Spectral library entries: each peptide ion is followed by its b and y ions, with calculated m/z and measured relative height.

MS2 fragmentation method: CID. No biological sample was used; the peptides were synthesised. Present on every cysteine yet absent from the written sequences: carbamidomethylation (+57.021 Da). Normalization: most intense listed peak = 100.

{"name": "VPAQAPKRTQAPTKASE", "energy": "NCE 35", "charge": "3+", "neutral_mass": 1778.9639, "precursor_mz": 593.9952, "data": {"235.092": [7.4, "y2"],"316.666": [7.4, "y6(2+)"],"396.224": [7.4, "b4"],"467.261": [11.1, "b5"],"539.312": [22.2, "b10(2+)"],"574.830": [14.8, "b11(2+)"],"632.325": [11.1, "y6"],"657.362": [92.6, "y12(2+)"],"673.881": [7.4, "b13(2+)"],"692.409": [37.0, "b7"],"703.362": [7.4, "y7"],"737.928": [29.6, "b14(2+)"],"756.910": [44.4, "y14(2+)"],"773.447": [29.6, "b15(2+)"],"792.429": [100.0, "y15(2+)"],"816.963": [11.1, "b16(2+)"],"840.955": [33.3, "y16(2+)"]}}

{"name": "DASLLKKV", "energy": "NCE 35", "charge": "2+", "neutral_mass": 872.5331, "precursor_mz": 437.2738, "data": {"187.071": [10.5, "b2"],"246.181": [15.1, "y2"],"274.103": [8.1, "b3"],"300.726": [4.7, "y5(2+)"],"314.687": [2.3, "b6(2+)"],"344.242": [37.2, "y6(2+)"],"374.276": [12.8, "y3"],"378.734": [36.0, "b7(2+)"],"379.760": [100.0, "y7(2+)"],"387.187": [11.6, "b4"],"487.360": [24.4, "y4"],"500.271": [10.5, "b5"],"600.444": [11.6, "y5"],"628.366": [3.5, "b6"],"687.476": [23.3, "y6"],"756.461": [19.8, "b7"],"758.513": [2.3, "y7"]}}

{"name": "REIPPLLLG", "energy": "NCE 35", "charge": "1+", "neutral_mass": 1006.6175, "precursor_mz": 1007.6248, "data": {"286.151": [5.0, "b2"],"399.235": [17.0, "b3"],"496.288": [1.0, "b4"],"512.344": [4.0, "y5"],"593.341": [2.0, "b5"],"609.397": [100.0, "y6"],"706.425": [12.0, "b6"],"722.481": [6.0, "y7"],"819.509": [21.0, "b7"],"851.524": [2.0, "y8"],"932.593": [44.0, "b8"]}}

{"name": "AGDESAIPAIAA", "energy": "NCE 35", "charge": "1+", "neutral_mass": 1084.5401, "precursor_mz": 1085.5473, "data": {"442.266": [46.0, "y5"],"531.205": [5.0, "b6"],"555.350": [4.0, "y6"],"626.387": [11.0, "y7"],"644.289": [33.0, "b7"],"713.419": [1.0, "y8"],"741.341": [2.0, "b8"],"812.378": [22.0, "b9"],"925.463": [100.0, "b10"],"996.500": [59.0, "b11"]}}

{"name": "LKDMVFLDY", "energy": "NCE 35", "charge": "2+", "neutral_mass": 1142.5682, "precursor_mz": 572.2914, "data": {"182.081": [22.0, "y1"],"242.186": [9.0, "b2"],"297.108": [61.0, "y2"],"357.213": [4.0, "b3"],"410.192": [25.0, "y3"],"424.241": [2.0, "b7(2+)"],"481.754": [27.0, "b8(2+)"],"488.254": [15.0, "b4"],"515.749": [2.0, "y8(2+)"],"557.261": [100.0, "y4"],"587.322": [91.0, "b5"],"656.329": [13.0, "y5"],"734.391": [44.0, "b6"],"787.370": [1.0, "y6"],"847.475": [69.0, "b7"],"902.396": [11.0, "y7"],"962.502": [52.0, "b8"],"1030.491": [2.0, "y8"]}}